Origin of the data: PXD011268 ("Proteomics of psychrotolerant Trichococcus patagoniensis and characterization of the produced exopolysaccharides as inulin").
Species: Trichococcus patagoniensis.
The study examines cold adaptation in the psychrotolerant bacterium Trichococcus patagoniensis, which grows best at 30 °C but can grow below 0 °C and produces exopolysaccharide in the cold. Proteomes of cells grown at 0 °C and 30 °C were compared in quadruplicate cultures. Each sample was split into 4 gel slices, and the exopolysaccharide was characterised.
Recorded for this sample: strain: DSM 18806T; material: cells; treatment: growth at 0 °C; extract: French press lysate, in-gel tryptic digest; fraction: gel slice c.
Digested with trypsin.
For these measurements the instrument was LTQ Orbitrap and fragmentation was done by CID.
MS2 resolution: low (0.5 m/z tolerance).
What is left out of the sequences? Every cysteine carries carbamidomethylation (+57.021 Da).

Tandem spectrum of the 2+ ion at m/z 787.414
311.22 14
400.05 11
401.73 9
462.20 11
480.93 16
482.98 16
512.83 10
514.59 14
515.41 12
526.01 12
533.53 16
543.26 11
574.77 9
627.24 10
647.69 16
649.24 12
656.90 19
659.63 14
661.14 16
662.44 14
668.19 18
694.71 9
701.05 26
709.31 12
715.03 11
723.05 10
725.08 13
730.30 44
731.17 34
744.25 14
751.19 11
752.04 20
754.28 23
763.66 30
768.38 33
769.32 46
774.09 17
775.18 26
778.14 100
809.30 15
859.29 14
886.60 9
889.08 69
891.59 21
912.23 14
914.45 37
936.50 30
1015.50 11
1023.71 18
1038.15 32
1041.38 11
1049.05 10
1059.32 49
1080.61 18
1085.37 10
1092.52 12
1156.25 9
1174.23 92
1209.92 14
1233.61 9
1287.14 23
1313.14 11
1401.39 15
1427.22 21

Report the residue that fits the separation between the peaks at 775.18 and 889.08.
gap=113.90; residue=asparagine (N); residue mass=114.04

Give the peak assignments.
m/z 778.14: prec-H2O++
m/z 1174.23: y11
m/z 889.08: y8
m/z 1059.32: y10
m/z 775.18: y7
m/z 701.05: y13++
m/z 1401.39: y13
m/z 912.23: b9
m/z 1041.38: b10 or y10-H2O
m/z 400.05: b4
m/z 462.20: y4
m/z 1156.25: y11-H2O

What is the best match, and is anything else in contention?
TANIDGLNIEATDVK - very strong

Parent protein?
NADPH-glutathione reductase (C8U37_10558, A0A2T5IMX3), residues 263 to 277.

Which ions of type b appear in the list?
b4 and b9.